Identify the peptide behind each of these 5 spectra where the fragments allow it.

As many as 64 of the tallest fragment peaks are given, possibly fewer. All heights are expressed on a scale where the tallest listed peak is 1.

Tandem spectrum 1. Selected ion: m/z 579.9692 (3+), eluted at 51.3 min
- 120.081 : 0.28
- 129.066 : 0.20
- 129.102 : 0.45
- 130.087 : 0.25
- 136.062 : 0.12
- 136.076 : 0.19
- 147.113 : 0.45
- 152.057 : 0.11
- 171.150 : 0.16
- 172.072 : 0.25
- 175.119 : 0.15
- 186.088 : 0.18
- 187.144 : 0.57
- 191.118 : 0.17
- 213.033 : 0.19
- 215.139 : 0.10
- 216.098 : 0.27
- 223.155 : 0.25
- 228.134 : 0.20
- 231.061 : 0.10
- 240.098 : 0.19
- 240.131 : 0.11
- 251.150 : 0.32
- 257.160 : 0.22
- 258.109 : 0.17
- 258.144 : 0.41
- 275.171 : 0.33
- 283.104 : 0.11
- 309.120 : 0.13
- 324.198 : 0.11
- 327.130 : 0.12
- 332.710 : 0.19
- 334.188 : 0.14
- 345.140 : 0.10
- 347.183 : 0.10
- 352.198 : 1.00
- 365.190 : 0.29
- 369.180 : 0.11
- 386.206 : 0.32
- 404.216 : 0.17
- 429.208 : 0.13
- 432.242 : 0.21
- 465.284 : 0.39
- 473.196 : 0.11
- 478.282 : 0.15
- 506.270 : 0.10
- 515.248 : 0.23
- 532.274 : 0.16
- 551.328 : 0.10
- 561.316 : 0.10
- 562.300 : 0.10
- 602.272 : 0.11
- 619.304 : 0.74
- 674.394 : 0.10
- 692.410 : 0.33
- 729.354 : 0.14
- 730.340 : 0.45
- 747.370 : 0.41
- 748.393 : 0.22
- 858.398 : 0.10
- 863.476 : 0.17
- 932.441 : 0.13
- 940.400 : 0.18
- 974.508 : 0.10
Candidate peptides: {"TIHININGQQSQEQK": 0.99}
Modified residues: none | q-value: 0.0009 | Taxon: Caenorhabditis elegans | Cleavage: one end was not made by the enzyme
Annotation: y(1)-H2O 129.102; y(1)-NH3 130.087; y(1) 147.113; int(NG) 172.072; int(GQ) 186.088; a(2) 187.144; b(2) 215.139; int(QS) 216.098; int(IH-CO) 223.155; int(IN) 228.134; int(QE-H2O) 240.098; int(IH) 251.150; y(2)-H2O 257.160; int(QE) 258.109; y(2)-NH3 258.144; y(2) 275.171; a(3) 324.198; int(SQE-H2O) 327.130; b(3)-H2O 334.188; int(SQE) 345.140; b(3) 352.198; y(3)-H2O 386.206; y(3) 404.216; y(7)-H2O^2+ 429.208; b(8)^2+ 432.242; b(4) 465.284; int(QSQE) 473.196; y(4)-NH3 515.248; y(4) 532.274; b(5)-H2O 561.316; b(5)-NH3 562.300; y(5)-NH3 602.272; y(5) 619.304; b(6)-H2O 674.394; b(6) 692.410; y(6)-H2O 729.354; y(6)-NH3 730.340; y(6) 747.370; y(7)-NH3 858.398; b(8) 863.476; y(8) 932.441; b(9)-NH3 974.508

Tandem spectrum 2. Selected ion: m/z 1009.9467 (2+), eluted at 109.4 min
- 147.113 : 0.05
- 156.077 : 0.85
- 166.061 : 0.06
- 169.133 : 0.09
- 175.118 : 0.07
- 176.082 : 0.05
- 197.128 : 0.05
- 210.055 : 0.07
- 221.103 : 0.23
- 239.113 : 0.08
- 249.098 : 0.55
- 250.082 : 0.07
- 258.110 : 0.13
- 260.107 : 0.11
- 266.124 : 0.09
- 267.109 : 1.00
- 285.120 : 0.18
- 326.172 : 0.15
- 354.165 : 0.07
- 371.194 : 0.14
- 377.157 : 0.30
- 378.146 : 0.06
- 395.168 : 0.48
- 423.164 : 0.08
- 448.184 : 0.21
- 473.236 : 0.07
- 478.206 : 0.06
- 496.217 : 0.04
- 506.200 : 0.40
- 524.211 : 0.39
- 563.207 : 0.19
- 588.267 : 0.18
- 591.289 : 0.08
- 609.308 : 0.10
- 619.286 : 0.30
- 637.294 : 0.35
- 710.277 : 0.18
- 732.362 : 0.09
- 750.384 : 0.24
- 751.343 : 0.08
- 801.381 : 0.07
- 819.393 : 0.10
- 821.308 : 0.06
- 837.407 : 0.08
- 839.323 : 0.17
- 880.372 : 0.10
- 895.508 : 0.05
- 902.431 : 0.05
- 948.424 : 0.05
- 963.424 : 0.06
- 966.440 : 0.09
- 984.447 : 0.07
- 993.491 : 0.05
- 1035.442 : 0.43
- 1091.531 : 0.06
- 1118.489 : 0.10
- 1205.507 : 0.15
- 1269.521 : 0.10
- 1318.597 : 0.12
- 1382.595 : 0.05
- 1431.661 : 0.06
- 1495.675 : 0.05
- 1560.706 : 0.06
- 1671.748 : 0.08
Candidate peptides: {"EHQELLSM(ox)PVEFDYEH": 0.99}
Modified residues: oxidation on M8 | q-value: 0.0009 | Taxon: Caenorhabditis elegans | Cleavage: one end was not made by the enzyme
Annotation: y(1) 156.077; int(PV-CO) 169.133; int(PV) 197.128; a(2) 239.113; b(2)-H2O 249.098; int(QE) 258.110; int(HQ) 266.124; b(2) 267.109; y(2) 285.120; int(PVE) 326.172; int(QEL) 371.194; b(3)-H2O 377.157; b(3) 395.168; y(3) 448.184; a(4) 496.217; b(4)-H2O 506.200; b(4) 524.211; y(4) 563.207; int(PVEFD) 588.267; b(5)-H2O 619.286; b(5) 637.294; y(5) 710.277; b(6)-H2O 732.362; b(6) 750.384; b(7)-H2O 819.393; y(6)-H2O 821.308; b(7) 837.407; y(6) 839.323; b(8)-H2O 966.440; b(8) 984.447; y(8) 1035.442; y(10)-CH4SO 1205.507; y(10) 1269.521; y(11)-CH4SO 1318.597; y(11) 1382.595; y(12) 1495.675

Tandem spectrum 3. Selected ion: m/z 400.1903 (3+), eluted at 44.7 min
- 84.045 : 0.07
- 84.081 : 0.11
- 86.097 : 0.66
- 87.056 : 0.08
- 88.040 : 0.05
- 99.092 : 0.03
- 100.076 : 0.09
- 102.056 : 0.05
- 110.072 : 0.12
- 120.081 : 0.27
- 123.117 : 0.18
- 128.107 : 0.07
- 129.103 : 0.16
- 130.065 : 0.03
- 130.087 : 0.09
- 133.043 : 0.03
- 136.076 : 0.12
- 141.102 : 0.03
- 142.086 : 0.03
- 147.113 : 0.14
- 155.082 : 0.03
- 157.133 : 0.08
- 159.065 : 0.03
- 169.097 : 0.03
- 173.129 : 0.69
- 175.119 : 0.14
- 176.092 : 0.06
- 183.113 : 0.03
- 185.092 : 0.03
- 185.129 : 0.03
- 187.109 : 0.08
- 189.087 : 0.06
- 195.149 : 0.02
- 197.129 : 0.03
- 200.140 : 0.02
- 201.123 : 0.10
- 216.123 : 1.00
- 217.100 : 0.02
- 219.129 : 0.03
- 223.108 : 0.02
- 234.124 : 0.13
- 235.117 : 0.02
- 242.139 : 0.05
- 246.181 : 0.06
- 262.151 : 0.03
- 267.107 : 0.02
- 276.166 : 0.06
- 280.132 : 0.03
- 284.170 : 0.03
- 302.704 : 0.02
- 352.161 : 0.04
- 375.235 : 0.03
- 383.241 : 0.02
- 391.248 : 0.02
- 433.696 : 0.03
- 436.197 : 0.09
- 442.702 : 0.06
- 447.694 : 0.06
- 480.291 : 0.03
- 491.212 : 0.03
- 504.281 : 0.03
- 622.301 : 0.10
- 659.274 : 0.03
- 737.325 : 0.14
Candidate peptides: {"SINFDK(cm)C(cam)TR": 0.75}
Annotation: imm. L/I 86.097; imm. N 87.056; imm. D 88.040; imm. F 120.081; imm. C(cam) 133.043; a(2) 173.129; y(1) 175.119; b(2)-H2O 183.113; b(2) 201.123; y(2) 276.166; y(6)-H2O^2+ 433.696; y(3) 436.197; y(6)^2+ 442.702; y(7)-NH3^2+ 491.212; y(4) 622.301; y(5) 737.325

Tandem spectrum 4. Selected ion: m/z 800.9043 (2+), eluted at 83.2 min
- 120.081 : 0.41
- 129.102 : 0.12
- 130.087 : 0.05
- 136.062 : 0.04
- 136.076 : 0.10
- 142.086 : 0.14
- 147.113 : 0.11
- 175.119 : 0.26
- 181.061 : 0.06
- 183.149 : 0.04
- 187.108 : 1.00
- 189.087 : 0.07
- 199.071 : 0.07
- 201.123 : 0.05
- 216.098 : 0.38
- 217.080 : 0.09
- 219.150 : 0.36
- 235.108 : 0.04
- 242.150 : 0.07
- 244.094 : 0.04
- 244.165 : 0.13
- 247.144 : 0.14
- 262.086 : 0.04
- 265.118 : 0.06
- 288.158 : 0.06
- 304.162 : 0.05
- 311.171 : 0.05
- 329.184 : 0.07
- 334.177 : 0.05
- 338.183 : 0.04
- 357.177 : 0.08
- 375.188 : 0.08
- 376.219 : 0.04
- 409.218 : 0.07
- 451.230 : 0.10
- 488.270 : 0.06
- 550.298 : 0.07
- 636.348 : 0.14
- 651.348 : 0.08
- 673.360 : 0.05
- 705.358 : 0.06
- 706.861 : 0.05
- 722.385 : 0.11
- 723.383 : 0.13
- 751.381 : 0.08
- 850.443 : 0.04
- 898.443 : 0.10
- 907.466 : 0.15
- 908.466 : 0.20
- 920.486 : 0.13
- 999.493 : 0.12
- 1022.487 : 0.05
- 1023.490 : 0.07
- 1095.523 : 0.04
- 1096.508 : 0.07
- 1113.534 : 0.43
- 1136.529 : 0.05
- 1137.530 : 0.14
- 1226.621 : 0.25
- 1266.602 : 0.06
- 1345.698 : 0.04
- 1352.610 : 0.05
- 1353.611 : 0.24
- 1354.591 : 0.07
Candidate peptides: {"STK(cm)INTFDQVAYR": 0.75}
Annotation: imm. F 120.081; imm. Y 136.076; y(1) 175.119; b(2) 189.087; int(INT-H2O) 311.171; int(INT) 329.184; int(VAY) 334.177; y(2) 338.183; b(3)-H2O 357.177; b(3) 375.188; y(3) 409.218; b(4) 488.270; y(5) 636.348; y(11)^2+ 706.861; y(6) 751.381; y(7) 898.443; y(8) 999.493; y(9)-H2O 1095.523; y(9)-NH3 1096.508; y(9) 1113.534; y(10) 1226.621

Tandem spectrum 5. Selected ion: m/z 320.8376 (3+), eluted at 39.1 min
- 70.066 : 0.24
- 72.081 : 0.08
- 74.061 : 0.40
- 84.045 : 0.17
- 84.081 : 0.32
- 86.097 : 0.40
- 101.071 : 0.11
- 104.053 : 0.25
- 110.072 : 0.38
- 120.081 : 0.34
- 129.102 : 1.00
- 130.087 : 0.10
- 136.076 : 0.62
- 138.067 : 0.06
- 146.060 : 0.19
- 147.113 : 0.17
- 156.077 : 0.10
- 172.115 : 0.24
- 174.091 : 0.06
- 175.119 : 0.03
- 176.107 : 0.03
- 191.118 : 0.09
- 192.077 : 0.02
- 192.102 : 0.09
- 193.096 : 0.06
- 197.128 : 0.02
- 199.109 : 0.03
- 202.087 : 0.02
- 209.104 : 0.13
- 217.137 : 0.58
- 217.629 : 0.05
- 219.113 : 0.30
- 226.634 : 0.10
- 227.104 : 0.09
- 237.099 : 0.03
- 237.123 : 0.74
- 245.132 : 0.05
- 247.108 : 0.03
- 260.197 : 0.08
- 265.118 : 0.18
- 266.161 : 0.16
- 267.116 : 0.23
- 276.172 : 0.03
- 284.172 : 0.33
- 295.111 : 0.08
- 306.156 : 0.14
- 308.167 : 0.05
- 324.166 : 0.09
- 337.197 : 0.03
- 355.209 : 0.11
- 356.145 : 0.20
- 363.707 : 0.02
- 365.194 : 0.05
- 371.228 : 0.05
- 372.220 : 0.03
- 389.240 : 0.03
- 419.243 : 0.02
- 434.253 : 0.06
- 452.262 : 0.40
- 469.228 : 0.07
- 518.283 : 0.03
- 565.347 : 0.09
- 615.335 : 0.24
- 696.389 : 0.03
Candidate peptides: {"TYMLPAHK": 0.99}
Modified residues: none | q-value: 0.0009 | Taxon: Caenorhabditis elegans | Cleavage: one end was not made by the enzyme
Annotation: imm. P 70.066; y(1)^2+ 74.061; imm. K-NH3 84.081; imm. L/I 86.097; imm. M 104.053; imm. H 110.072; y(1)-H2O 129.102; y(1)-NH3 130.087; imm. Y 136.076; y(1) 147.113; int(AH) 209.104; int(ML-CO) 217.137; y(4)^2+ 226.634; a(2) 237.123; int(ML) 245.132; b(2)-H2O 247.108; b(2) 265.118; y(2)-H2O 266.161; int(YM-CO) 267.116; y(2) 284.172; int(YM) 295.111; int(PAH) 306.156; y(3)-H2O 337.197; y(3) 355.209; int(LPAH) 419.243; y(4)-H2O 434.253; y(4) 452.262; y(5) 565.347; y(6) 696.389

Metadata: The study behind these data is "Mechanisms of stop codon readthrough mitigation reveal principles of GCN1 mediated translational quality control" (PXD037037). Species in the dataset: Caenorhabditis elegans and Homo sapiens. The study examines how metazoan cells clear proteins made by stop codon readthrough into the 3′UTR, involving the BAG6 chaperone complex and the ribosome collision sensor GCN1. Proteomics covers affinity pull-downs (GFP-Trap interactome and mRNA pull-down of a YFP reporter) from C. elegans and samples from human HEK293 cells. Enzyme: trypsin. Which instrument and fragmentation? Q Exactive HF and HCD.